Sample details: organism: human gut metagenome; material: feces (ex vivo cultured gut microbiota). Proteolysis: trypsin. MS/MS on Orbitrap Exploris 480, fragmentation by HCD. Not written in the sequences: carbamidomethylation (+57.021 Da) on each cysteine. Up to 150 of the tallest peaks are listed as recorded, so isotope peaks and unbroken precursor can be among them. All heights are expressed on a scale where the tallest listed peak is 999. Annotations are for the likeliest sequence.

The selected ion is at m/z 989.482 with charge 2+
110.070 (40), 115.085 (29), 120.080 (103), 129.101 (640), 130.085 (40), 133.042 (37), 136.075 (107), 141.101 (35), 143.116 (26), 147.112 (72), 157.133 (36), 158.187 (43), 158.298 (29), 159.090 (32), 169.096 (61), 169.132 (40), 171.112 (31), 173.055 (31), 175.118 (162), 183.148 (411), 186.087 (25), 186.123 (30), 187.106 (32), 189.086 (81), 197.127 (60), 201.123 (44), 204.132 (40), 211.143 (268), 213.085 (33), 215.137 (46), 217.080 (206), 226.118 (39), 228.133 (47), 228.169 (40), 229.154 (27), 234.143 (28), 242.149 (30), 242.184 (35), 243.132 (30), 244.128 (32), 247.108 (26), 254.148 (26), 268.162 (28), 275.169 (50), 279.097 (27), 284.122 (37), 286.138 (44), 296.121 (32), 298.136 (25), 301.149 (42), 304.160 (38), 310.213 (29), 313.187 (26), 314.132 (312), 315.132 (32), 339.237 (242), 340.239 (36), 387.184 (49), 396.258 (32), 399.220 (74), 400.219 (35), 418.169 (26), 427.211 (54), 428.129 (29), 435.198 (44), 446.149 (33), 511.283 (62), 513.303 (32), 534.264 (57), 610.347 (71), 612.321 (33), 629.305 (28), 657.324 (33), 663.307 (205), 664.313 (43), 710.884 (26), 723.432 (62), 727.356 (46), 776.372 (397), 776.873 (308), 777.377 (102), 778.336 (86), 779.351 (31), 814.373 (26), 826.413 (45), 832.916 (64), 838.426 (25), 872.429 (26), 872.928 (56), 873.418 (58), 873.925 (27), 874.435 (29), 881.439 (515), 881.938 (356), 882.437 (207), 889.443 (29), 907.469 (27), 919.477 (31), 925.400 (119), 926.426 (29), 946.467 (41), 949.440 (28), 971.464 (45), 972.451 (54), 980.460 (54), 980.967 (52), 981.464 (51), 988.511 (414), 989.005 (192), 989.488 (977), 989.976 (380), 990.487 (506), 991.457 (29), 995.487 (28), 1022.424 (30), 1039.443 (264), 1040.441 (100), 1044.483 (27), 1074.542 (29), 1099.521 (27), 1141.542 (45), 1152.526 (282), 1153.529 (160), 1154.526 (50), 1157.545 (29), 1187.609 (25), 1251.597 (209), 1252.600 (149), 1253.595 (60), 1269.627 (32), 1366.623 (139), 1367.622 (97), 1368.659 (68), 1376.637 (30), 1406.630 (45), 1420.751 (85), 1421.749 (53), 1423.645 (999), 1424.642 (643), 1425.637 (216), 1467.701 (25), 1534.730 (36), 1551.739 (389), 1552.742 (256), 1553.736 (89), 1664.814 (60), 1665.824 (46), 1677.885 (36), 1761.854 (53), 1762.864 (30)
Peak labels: 175.118 (y1) | 304.160 (y2) | 435.198 (y3) | 534.264 (y4) | 663.307 (y5) | 778.336 (y6) | 925.400 (y7) | 1039.443 (y8) | 1152.526 (y9) | 1251.597 (y10) | 1366.623 (y11) | 1423.645 (y12) | 1551.739 (y13) | 776.372 (y13(2+)) | 1664.814 (y14) | 832.916 (y14(2+)) | 1761.854 (y15) | 881.439 (y15(2+)) | 217.080 (b2) | 314.132 (b3) | 427.211 (b4) | 612.321 (b6) | 727.356 (b7) | 826.413 (b8) | 418.169 (y3-17) | 1022.424 (y8-17) | 1406.630 (y12-17) | 1534.730 (y13-17) | 872.429 (y15-18(2+)) | 872.928 (y15-17(2+)) | 296.121 (b3-18) | 189.086 (a2) | 286.138 (a3) | 399.220 (a4) | 980.460 (precursor-18(2+)) | 173.055 (internal-GD) | 183.148 (internal-PI-28) | 186.123 (internal-KG) | 211.143 (internal-PI) | 228.133 (internal-LN) | 242.184 (internal-IK) | 301.149 (internal-KGD) | 339.237 (internal-PIK) | 396.258 (internal-PIKG) | 400.219 (internal-KGDV) | 511.283 (internal-PIKGD) | 610.347 (internal-PIKGDV) | 120.080 (imm. F) | 340.239 (internal-PIK M+1) | 664.313 (y5 M+1) | 776.873 (y13(2+) M+1) | 777.377 (y13(2+) M+2) | 881.938 (y15(2+) M+1) | 882.437 (y15(2+) M+2) | 980.967 (precursor-18(2+) M+1) | 981.464 (precursor-18(2+) M+2) | 1040.441 (y8 M+1) | 1153.529 (y9 M+1) | 1154.526 (y9 M+2) | 1252.600 (y10 M+1) | 1253.595 (y10 M+2) | 1367.622 (y11 M+1) | 1424.642 (y12 M+1) | 1425.637 (y12 M+2) | 1552.742 (y13 M+1) | 1553.736 (y13 M+2) | 1665.824 (y14 M+1) | 1762.864 (y15 M+1)
Candidates, best first:
1) SEPIKGDVLNFDEVMER (confidence 0.99)
Mods: none
Calculated mass: 1976.9513 Da
Intensity explained: 62%
Backbone bonds with an ion: 15 of 16
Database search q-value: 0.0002
Measured neutral mass: 1976.949 Da
Order not fixed by the main ion series: S1-E2